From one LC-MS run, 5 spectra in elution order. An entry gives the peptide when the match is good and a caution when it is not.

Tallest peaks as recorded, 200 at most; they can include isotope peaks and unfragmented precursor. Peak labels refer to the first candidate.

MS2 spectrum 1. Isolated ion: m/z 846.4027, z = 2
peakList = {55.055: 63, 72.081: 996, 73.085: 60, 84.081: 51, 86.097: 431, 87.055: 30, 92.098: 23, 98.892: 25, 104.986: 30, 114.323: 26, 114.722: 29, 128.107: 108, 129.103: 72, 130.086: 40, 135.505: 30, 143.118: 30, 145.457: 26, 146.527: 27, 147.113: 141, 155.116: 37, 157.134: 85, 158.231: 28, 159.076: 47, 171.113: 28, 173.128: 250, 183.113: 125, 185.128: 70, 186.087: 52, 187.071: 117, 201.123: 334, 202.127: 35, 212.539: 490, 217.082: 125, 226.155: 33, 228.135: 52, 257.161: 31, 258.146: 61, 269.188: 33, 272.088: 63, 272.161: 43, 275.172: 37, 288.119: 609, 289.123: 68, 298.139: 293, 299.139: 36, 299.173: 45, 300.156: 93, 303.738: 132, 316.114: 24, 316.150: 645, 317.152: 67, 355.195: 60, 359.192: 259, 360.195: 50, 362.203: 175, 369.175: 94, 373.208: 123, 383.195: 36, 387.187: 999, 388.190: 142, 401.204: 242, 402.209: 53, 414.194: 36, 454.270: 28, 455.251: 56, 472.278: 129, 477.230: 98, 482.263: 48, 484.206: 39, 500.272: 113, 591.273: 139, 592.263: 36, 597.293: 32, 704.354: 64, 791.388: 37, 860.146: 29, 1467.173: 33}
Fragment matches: none made
Proposed sequence: no reliable match

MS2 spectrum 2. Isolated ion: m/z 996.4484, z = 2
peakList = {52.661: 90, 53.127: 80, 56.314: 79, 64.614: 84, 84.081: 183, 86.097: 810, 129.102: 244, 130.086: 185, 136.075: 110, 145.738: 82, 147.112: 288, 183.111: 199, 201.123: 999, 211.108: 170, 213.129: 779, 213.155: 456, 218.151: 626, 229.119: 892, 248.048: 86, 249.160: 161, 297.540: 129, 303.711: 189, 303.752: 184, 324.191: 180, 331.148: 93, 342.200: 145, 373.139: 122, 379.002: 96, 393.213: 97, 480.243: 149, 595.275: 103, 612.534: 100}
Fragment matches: none made
Proposed sequence: unassigned

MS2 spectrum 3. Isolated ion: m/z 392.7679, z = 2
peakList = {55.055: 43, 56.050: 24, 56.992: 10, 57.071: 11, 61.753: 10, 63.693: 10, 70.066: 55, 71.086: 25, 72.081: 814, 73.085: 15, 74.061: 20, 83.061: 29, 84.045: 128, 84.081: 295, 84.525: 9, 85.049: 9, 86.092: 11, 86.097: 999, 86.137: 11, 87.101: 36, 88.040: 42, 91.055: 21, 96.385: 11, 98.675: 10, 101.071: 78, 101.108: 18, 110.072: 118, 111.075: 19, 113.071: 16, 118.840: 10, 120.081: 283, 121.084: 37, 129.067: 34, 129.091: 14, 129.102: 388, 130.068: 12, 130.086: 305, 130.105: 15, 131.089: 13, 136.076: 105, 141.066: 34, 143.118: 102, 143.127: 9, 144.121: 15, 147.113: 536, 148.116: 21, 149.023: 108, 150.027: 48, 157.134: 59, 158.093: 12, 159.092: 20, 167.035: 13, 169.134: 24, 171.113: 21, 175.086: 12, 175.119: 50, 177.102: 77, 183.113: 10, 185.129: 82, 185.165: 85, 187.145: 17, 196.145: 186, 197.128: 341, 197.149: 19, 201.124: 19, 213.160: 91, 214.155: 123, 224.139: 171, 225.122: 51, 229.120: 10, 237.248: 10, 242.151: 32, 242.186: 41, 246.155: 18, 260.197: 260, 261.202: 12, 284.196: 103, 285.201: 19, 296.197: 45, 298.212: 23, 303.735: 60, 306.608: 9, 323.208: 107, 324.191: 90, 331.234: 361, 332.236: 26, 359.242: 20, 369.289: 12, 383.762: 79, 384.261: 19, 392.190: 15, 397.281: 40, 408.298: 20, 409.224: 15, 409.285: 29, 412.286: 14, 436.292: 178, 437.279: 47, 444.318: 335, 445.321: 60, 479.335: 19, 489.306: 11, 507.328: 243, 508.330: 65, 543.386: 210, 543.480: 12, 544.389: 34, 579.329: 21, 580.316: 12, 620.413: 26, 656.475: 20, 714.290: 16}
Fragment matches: 147.113 = y1 +K, 260.197 = y2 +L, 331.234 = y3 +A, 444.318 = y4 +L, 543.386 = y5 +V, 656.475 = y6 +L, 242.151 = b2 +QL, 129.102 = y1-H2O, 130.086 = y1-NH3, 242.186 = y2-H2O, 224.139 = b2-H2O, 225.122 = b2-NH3, 323.208 = b3-H2O, 324.191 = b3-NH3, 436.292 = b4-H2O, 437.279 = b4-NH3, 507.328 = b5-H2O, 620.413 = b6-H2O, 101.071 = a1, 214.155 = a2, 383.762 = precursor-H2O^2+, 157.134 = int(LA-CO), 185.129 = int(LA), 185.165 = int(LV-CO), 213.160 = int(LV), 284.196 = int(VLA), 298.212 = int(LAL), 397.281 = int(LVLA), 72.081 = imm. V, 84.045 = imm. Q-NH3, 84.081 = imm. K-NH3, 86.097 = imm. L/I, 101.108 = imm. K, 73.085 = imm. V isotope, 85.049 = imm. Q-NH3 isotope, 87.101 = imm. L/I isotope, 130.105 = y1-H2O isotope, 131.089 = y1-NH3 isotope, 148.116 = y1 isotope, 261.202 = y2 isotope, 285.201 = int(VLA) isotope, 332.236 = y3 isotope, 384.261 = precursor-H2O^2+ isotope, 445.321 = y4 isotope, 508.330 = b5-H2O isotope, 544.389 = y5 isotope
Proposed sequence: QLVLALK
Probability correct: 0.98
Alternatives: n/a

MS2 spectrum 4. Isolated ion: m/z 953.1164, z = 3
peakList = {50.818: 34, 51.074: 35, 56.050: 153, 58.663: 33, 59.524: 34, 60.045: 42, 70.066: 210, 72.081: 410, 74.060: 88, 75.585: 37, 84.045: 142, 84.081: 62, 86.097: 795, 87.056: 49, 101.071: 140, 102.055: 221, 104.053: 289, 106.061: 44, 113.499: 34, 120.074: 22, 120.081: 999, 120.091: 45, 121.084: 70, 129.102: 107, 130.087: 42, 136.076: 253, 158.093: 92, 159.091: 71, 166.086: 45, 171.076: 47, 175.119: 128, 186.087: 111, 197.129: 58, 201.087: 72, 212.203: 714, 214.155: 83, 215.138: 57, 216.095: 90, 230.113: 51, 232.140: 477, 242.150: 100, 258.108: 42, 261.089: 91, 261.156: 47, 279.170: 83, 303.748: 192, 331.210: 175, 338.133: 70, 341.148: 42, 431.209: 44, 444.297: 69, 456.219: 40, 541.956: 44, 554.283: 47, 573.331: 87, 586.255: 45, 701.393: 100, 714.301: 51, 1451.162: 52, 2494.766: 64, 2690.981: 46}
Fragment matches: 175.119 = y1 +R, 232.140 = y2 +G, 331.210 = y3 +V, 444.297 = y4 +L, 573.331 = y5 +E, 701.393 = y6 +Q, 158.093 = y1-NH3, 338.133 = b3-NH3, 586.255 = b5-NH3, 714.301 = b6-NH3, 101.071 = a1, 201.087 = int(AE), 214.155 = int(QL-CO), 230.113 = int(TQ), 242.150 = int(QL), 258.108 = int(QE), 261.089 = int(ME), 60.045 = imm. S, 70.066 = imm. P, 72.081 = imm. V, 74.060 = imm. T, 84.045 = imm. E-H2O, 86.097 = imm. L/I, 102.055 = imm. E, 104.053 = imm. M, 120.081 = imm. F, 121.084 = imm. F isotope
Proposed sequence: QPEFTQLDMETSFMSAAEIQELVGR
Probability correct: 0.90
Alternatives: n/a

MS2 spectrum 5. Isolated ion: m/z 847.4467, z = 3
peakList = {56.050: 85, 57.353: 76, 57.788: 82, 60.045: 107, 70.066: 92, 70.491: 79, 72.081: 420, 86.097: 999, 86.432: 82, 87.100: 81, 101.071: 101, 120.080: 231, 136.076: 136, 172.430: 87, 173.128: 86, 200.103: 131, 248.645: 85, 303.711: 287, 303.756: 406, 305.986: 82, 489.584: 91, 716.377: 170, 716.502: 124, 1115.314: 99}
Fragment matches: none made
Proposed sequence: unknown

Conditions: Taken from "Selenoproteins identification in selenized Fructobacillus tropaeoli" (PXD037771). The sample derives from Fructobacillus tropaeoli. The proteins underwent trypsin digestion. Acquisition: HCD on Q Exactive HF.